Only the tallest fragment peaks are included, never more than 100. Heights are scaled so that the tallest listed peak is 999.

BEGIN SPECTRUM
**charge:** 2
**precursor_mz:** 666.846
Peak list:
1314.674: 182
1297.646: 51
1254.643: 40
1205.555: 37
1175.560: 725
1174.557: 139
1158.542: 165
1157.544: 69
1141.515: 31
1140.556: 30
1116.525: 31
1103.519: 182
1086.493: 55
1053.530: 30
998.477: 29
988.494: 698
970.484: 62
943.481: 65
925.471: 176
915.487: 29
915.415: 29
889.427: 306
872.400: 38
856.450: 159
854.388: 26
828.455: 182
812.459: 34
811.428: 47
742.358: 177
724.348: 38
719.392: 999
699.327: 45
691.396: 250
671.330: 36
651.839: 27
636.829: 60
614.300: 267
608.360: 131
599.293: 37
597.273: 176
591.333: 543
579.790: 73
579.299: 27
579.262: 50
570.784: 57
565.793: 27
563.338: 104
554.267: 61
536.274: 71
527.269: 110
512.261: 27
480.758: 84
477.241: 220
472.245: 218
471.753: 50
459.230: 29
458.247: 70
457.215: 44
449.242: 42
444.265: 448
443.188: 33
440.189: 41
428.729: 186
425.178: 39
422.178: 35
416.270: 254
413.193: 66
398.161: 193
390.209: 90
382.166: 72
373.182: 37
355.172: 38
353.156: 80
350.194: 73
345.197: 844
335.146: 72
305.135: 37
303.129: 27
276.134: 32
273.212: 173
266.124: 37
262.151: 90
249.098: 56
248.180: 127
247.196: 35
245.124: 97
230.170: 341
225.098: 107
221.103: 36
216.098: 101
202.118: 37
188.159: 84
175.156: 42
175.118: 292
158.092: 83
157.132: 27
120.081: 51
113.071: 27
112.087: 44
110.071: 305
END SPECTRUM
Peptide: [TMT6plex]-DVFQHSQSR (firm, 99%)
Modifications: a TMT 6/10/11-plex tag on the N-terminus; Theoretical neutral mass: 1331.6785 Da; Bonds covered: 8 of 8; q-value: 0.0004; Stretches of unproven order: none
Marked peaks: 175.118 is y1; 262.151 is y2; 390.209 is y3; 477.241 is y4; 614.300 is y5; 742.358 is y6; 889.427 is y7; 988.494 is y8; 345.197 is b1; 444.265 is b2; 591.333 is b3; 719.392 is b4; 856.450 is b5; 428.729 is b5++; 943.481 is b6; 472.245 is b6++; 536.274 is b7++; 579.790 is b8++; 158.092 is y1-NH3; 245.124 is y2-NH3; 373.182 is y3-NH3; 459.230 is y4-H2O; 597.273 is y5-NH3; 724.348 is y6-H2O; 872.400 is y7-NH3; 970.484 is y8-H2O; 925.471 is b6-H2O; 1053.530 is b7-H2O; 527.269 is b7-H2O++; 1140.556 is b8-H2O; 570.784 is b8-H2O++; 416.270 is a2; 563.338 is a3; 691.396 is a4; 828.455 is a5; 915.487 is a6; 216.098 is internal SQ; 225.098 is internal HS; 266.124 is internal QH; 276.134 is internal FQ; 303.129 is internal SQS; 335.146 is internal QHS-H2O; 353.156 is internal QHS; 413.193 is internal FQH; 440.189 is internal HSQS; 512.261 is internal VFQH; 110.071 is immonium H; 112.087 is immonium R-NH3; 120.081 is immonium F; 230.170 is cleaved tag

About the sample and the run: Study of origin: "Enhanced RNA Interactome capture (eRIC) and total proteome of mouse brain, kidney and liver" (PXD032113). The biological material was derived from Mus musculus. Sample details: strain: C57BL/6J; genotype: wild type. Proteins were cut into peptides with trypsin. Instrument for these spectra: Orbitrap Fusion Lumos.